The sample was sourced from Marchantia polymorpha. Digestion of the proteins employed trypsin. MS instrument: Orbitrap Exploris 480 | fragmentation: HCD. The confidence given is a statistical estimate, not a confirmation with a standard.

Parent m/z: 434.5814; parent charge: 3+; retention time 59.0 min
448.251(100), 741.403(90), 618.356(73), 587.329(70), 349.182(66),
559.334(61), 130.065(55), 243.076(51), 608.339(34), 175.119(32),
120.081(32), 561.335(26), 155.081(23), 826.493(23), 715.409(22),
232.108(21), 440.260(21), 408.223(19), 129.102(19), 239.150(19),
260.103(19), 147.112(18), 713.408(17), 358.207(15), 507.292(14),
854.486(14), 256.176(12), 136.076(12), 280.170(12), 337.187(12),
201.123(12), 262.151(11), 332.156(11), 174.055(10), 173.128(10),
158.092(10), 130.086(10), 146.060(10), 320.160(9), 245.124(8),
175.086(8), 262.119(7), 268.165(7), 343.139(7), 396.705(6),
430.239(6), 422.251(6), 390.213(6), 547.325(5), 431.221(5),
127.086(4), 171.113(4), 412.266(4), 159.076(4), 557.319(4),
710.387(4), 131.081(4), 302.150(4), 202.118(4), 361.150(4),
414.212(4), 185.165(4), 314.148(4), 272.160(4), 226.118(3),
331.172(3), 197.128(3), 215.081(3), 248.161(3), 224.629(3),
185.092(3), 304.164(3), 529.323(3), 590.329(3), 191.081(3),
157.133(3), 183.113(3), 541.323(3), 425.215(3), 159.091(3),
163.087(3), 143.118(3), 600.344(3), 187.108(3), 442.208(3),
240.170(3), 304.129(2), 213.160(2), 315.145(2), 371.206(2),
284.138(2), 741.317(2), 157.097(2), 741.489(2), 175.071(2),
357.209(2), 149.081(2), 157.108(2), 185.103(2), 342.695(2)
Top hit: VRPSFPGIVSSR (almost certain)
Share of listed intensity explained: 63%; Backbone bonds with an ion: 9 of 11; Taxon: Marchantia polymorpha; Neutral mass: 1300.722 Da; Specificity: one end was not made by the enzyme; Order not shown by the fragments: V1-R2, P3-S4
Fragment assignments: 120.08 = b2-NH3++, 127.09 = internal PG-CO, 143.12 = internal GI-CO, 155.08 = internal PG, 157.10 = internal PS-CO, 157.11 = y1-H2O+, 158.09 = y1-NH3+, 171.11 = internal GI, 175.07 = internal SS, 175.12 = y1+, 185.09 = internal PS, 185.17 = internal IV-CO, 187.11 = internal VS, 213.16 = internal IV, 224.63 = y4++, 239.15 = b2-NH3+, 245.12 = y2-NH3+, 256.18 = b2+, 262.15 = y2+, 268.17 = internal PGI, 302.15 = internal FPG, 331.17 = y3-H2O+, 332.16 = y3-NH3+, 342.70 = b6++, 349.18 = y3+, 358.21 = y7++, 371.21 = b7++, 412.27 = a4+, 422.25 = b4-H2O+, 430.24 = y4-H2O+, 431.22 = y4-NH3+, 440.26 = b4+, 448.25 = y4+, 559.33 = a5+, 561.34 = y5+, 587.33 = b5+, 600.34 = y6-H2O+, 618.36 = y6+, 713.41 = a7+, 715.41 = y7+, 741.40 = b7+, 826.49 = a8+, 854.49 = b8+